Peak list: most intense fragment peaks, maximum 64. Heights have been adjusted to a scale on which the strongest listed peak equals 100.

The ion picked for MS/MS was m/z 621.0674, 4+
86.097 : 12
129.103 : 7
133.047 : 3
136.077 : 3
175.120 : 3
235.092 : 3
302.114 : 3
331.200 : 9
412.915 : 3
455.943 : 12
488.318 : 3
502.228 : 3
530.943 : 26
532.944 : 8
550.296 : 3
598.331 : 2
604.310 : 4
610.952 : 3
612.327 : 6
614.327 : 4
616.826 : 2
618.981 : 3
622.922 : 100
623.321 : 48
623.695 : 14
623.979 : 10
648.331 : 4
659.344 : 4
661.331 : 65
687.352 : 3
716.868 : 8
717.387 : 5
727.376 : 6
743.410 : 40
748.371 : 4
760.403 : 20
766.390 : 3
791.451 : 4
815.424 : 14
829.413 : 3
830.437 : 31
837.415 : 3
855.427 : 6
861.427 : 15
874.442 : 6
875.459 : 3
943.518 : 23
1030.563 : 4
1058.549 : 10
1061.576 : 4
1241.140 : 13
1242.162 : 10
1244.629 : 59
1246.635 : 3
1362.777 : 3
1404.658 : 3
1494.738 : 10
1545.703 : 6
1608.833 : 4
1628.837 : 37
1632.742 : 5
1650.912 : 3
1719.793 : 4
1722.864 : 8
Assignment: YTDKEGKLALGGTC(cam)LNVGC(cam)IPSK - 90%
Formula: C106H177N29O35S2 | Theoretical neutral mass: 2480.2403 Da | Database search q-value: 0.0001
Fragment matches:
331.200  y3
604.310  y5
661.331  y6
760.403  y7
874.442  y8
830.437  y16(2+)
1494.738  b14
861.427  b16(2+)
129.103  y1-H2O
659.344  b13-NH3(2+)
86.097  imm. L/I
136.077  imm. Y

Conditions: The origin of the sample is Pseudomonas fluorescens. Pseudomonas fluorescens isolates from an apple packhouse that inhibit Listeria on solid media were profiled by whole-cell lysate proteomics to compare secretion system proteins, especially the type VI secretion system, among strains. Four strains were analysed. Experimental condition: material: cells; medium: BHI broth; time: 24 h growth; extract: whole-cell lysate, tryptic digest. Digestion enzyme: trypsin. Spectrometer: TripleTOF 6600.